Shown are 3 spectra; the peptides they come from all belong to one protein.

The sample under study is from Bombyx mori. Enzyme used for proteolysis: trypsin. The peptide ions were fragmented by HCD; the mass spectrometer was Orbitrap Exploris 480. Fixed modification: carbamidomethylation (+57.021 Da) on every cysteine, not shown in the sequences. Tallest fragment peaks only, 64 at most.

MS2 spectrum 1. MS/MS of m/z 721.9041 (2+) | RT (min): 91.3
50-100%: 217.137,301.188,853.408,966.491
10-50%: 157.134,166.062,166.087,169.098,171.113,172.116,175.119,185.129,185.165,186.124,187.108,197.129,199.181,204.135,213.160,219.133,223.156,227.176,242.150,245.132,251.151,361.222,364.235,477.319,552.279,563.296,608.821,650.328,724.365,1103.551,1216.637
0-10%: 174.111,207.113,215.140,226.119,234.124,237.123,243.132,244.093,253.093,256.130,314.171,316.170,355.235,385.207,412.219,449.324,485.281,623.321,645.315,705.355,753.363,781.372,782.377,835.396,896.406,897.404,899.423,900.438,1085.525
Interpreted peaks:
175.12	y1
361.22	y3
623.32	y5
724.37	y6
853.41	y7
966.49	y8
1103.55	y9
552.28	y9^2
1216.64	y10
608.82	y10^2
227.18	b2
477.32	b4
835.40	y7-18
199.18	a2
449.32	a4
364.24	IIH internal
What it could be:
* IIIHLETFDVSR [0.99]

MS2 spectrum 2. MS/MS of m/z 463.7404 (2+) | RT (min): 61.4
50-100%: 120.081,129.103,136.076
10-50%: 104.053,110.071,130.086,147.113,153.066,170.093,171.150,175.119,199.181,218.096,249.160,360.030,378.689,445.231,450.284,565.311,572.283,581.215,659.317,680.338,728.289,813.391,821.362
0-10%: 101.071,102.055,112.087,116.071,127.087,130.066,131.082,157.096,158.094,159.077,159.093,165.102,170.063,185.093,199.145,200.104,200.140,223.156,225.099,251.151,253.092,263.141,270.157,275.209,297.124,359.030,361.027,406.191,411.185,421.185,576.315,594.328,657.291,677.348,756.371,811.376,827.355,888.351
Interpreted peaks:
175.12	y1
572.28	y4
659.32	y5
756.37	y6
378.69	y6^2
813.39	y7
158.09	y1-17
112.09	imm. R-17
120.08	imm. F
136.08	imm. Y
What it could be:
* IGPSSFYR [0.99]

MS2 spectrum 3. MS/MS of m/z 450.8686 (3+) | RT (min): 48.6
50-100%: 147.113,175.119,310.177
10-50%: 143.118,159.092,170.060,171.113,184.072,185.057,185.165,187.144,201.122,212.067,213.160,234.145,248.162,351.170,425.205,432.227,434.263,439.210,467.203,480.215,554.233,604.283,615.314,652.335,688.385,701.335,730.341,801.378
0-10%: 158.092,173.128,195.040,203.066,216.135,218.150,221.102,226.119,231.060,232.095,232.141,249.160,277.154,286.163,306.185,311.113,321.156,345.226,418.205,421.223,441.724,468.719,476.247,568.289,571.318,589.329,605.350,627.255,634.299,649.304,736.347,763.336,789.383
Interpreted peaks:
147.11	y1
310.18	y2
425.21	y3
652.34	y5
789.38	y6
468.72	y7^2
212.07	b2-17
159.09	imm. W
What it could be:
* NNWM[+15.9949]HNLDYK [0.99]

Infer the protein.
Uncharacterized protein (A0A8R1WG48).

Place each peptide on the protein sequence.
IIIHLETFDVSR (265-276), IGPSSFYR (539-546), NNWMHNLDYK (605-614).

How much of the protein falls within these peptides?
The coverage comes to 30 of 726 residues, or 4%.